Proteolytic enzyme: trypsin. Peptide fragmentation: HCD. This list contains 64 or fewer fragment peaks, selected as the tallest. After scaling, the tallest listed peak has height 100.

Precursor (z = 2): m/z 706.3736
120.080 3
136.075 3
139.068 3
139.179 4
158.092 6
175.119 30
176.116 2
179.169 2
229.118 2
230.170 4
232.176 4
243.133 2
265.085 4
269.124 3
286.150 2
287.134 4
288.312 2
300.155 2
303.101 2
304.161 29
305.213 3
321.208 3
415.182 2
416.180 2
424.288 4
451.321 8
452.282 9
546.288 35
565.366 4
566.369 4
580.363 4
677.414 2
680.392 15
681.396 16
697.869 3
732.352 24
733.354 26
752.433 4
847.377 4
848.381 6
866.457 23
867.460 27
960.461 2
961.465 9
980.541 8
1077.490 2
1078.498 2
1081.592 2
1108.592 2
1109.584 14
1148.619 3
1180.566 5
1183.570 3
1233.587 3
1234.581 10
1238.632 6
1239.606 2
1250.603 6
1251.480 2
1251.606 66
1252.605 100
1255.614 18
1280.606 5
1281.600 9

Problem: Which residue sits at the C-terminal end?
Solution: Arginine [R].

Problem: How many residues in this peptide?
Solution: 9 amino acid residues.

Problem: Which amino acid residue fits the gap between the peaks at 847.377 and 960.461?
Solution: The observed gap, 113.084, agrees with the residue mass of leucine or isoleucine (L/I), 113.084.

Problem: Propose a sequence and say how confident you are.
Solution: [TMTpro]-FLDADLEER, probability 0.99

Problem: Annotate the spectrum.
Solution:
y4 546.288
y1 175.119
y2 304.161
y6 732.352
b5 866.457
b3 680.392
b1 452.282
y1-17 158.092
y2-17 287.134
a1 424.288
b2 565.366
y7 847.377
immonium F 120.080
tag ion 305.213
b7 1108.592
y3-17 416.180
internal LDAD 415.182
y8 960.461
internal LDA 300.155
y2-18 286.150